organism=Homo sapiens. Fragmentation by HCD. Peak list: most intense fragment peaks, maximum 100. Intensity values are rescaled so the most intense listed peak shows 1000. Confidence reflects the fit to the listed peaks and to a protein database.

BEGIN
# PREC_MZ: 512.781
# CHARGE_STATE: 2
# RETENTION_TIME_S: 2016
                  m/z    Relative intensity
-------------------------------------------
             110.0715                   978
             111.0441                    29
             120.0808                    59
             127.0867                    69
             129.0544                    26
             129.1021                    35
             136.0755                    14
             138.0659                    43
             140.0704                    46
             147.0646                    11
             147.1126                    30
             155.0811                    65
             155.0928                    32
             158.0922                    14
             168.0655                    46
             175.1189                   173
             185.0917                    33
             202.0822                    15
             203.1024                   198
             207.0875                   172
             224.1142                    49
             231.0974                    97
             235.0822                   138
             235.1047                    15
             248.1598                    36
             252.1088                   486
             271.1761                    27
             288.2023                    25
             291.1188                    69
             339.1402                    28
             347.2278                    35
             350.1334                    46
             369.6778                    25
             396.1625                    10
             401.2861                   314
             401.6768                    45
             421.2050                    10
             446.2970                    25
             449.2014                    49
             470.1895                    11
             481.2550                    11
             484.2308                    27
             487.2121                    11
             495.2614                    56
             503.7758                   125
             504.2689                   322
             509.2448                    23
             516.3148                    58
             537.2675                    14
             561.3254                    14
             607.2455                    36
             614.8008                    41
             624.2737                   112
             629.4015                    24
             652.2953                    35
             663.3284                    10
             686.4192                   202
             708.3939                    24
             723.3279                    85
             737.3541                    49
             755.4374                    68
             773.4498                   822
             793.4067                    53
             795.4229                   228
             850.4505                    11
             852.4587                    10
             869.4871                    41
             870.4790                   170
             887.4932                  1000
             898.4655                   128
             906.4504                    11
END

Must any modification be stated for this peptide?
None.

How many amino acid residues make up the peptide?
Number of residues: 9.

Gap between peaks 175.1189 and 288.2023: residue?
The interval measures 113.0834 and matches leucine or isoleucine (L/I), residue mass 113.0841.

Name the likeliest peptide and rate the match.
HNSGIDLLR, high

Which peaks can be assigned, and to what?
110.0715  imm(H)
158.0922  y1-NH3+
175.1189  y1+
202.0822  int NS
224.1142  a2+
235.0822  b2-NH3+
252.1088  b2+
271.1761  y2-NH3+
288.2023  y2+
339.1402  b3+
396.1625  b4+
401.2861  y3+
481.2550  a5+
503.7758  precursor-H2O++
504.2689  precursor-NH3++
509.2448  b5+
516.3148  y4+
607.2455  b6-NH3+
624.2737  b6+
629.4015  y5+
686.4192  y6+
737.3541  b7+
755.4374  y7-H2O+
773.4498  y7+
869.4871  y8-H2O+
887.4932  y8+
Another precursor seems to contribute: TESFDVVTK, 2+, precursor 513.26. Ions: y1+ 147.1126, b2+ 231.0974, y2+ 248.1598, y3+ 347.2278, y4+ 446.2970, y5+ 561.3254, y6+ 708.3939, y7+ 795.4229